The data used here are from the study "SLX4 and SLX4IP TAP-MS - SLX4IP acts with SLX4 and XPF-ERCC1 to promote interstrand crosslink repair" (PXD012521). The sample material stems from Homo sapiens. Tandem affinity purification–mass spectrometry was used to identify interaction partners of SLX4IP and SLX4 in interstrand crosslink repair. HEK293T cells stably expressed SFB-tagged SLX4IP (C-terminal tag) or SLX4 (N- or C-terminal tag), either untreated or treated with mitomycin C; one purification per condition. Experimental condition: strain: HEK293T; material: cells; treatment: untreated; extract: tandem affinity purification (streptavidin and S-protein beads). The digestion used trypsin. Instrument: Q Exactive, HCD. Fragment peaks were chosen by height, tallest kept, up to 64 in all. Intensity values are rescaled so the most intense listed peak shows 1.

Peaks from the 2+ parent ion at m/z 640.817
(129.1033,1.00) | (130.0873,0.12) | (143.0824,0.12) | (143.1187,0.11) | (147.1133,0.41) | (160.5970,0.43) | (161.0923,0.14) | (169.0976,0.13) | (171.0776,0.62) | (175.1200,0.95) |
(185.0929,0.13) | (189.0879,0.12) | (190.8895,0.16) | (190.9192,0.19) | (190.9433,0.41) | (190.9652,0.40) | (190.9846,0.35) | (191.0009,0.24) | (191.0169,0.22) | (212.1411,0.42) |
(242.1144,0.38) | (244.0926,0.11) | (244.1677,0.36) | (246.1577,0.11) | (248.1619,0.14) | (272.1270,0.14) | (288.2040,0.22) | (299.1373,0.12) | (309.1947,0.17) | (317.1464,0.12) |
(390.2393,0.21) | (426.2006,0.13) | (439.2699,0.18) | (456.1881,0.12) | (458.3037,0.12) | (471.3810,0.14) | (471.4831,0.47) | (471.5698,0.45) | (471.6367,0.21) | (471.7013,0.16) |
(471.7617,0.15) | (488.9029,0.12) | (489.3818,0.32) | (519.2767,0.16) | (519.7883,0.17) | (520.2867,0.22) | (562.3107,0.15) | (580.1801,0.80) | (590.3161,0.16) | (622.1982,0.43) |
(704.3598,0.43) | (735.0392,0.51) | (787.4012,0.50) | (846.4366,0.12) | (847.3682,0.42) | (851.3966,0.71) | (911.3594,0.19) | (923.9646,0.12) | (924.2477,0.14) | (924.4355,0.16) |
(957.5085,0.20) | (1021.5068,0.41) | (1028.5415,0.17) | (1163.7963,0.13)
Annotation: 129.1033 [y1-H2O], 851.3966 [y8], 171.0776 [b2-H2O], 787.4012 [y8-CH4SO], 704.3598 [y7], 147.1133 [y1], 1021.5068 [y10], 242.1144 [b3-H2O], 390.2393 [y4], 957.5085 [y10-CH4SO], 1028.5415 [y11-CH4SO], 590.3161 [y6], 519.2767 [y5], 248.1619 [y2], 161.0923 [a2], 272.1270 [internal-AEA], 426.2006 [y8^2+], 317.1464 [b4], 130.0873 [y1-NH3], 189.0879 [b2], 299.1373 [b4-H2O]
Rank 1: STAGIM[Oxidation]NAEAATK (confidence 0.99)
PTMs: oxidation on M6
Backbone bonds with an ion: 10 of 12
Organism: Homo sapiens
Measured neutral mass: 1279.619 Da